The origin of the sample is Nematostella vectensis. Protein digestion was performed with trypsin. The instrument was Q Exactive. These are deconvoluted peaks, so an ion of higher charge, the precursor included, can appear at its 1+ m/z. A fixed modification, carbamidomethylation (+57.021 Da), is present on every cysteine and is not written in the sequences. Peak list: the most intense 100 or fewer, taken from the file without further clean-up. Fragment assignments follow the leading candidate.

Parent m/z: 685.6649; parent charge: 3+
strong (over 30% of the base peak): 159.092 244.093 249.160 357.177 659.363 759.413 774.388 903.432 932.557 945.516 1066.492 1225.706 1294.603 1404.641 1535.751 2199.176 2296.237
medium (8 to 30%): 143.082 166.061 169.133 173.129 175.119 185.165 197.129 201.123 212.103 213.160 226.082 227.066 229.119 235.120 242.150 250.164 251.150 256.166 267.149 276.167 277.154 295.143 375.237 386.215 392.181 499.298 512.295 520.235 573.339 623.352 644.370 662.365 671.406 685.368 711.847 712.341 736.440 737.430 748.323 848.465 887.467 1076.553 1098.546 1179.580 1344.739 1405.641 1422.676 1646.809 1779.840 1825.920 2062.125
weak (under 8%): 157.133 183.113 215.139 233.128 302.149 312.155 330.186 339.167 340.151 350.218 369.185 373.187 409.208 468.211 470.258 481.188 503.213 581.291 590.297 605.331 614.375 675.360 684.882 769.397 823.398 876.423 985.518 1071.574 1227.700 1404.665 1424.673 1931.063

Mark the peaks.
175.119 y1
249.160 a2
250.164 a2 13C
276.167 y2
277.154 b2
330.186 y5 2+
357.177 internal-LDQ
375.237 y3
392.181 b3
470.258 internal-LDQI
503.213 b4-NH3
512.295 y4
520.235 b4
581.291 y9-H2O 2+
590.297 y9 2+
659.363 y5
711.847 y11 2+
774.388 y6
823.398 y13-H2O 2+
876.423 b7
903.432 y7
1066.492 y8
1179.580 y9
1294.603 y10
1404.665 y11-H2O
1422.676 y11
1535.751 y12
1646.809 y13-NH3
1779.840 b14

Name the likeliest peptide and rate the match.
YLDQIQDLYEDFHVTR, probability 0.99